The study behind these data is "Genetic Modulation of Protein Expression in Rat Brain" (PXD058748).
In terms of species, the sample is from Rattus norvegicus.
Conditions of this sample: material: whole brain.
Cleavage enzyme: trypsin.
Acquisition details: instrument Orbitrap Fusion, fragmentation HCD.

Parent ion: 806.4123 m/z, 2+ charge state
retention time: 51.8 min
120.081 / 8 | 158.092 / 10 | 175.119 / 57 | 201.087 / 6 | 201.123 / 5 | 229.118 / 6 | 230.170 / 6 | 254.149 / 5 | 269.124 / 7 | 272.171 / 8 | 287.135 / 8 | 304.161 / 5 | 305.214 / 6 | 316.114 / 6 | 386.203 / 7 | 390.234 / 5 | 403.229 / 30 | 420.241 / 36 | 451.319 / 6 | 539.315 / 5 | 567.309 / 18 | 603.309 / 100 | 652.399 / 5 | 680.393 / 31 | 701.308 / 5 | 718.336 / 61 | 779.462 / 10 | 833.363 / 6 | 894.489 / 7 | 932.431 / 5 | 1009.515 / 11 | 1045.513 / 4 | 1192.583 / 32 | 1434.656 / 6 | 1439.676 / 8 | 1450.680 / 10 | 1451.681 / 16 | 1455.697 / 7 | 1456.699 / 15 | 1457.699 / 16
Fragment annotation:
* 175.119 = y1
* 304.161 = y2
* 403.229 = y3
* 603.309 = y5
* 718.336 = y6
* 833.363 = y7
* 932.431 = y8
* 1045.513 = y9
* 1192.583 = y10
* 420.241 = b1
* 567.309 = b2
* 680.393 = b3
* 779.462 = b4
* 894.489 = b5
* 1009.515 = b6
* 158.092 = y1-NH3
* 287.135 = y2-NH3
* 386.203 = y3-NH3
* 701.308 = y6-NH3
* 539.315 = a2
* 652.399 = a3
* 201.087 = int. AE
* 201.123 = int. EV-CO
* 229.118 = int. EV
* 316.114 = int. DAE
* 120.081 = immonium F
* 305.214 = intact tag
Plausible peptides:
1. [+304.2071]-DFLVDDAEVER (confidence 0.99)
Modified residues: a TMTpro tag on the N-terminus
Formula: C64[13C]7H111N15[15N]2O25
Theoretical neutral mass: 1610.8113 Da
Mass error: -0.7 ppm
Matched intensity: 81%
Protein: bMERB domain-containing protein 1 (Bmerb1, Q5FVJ5)
Location: 127-137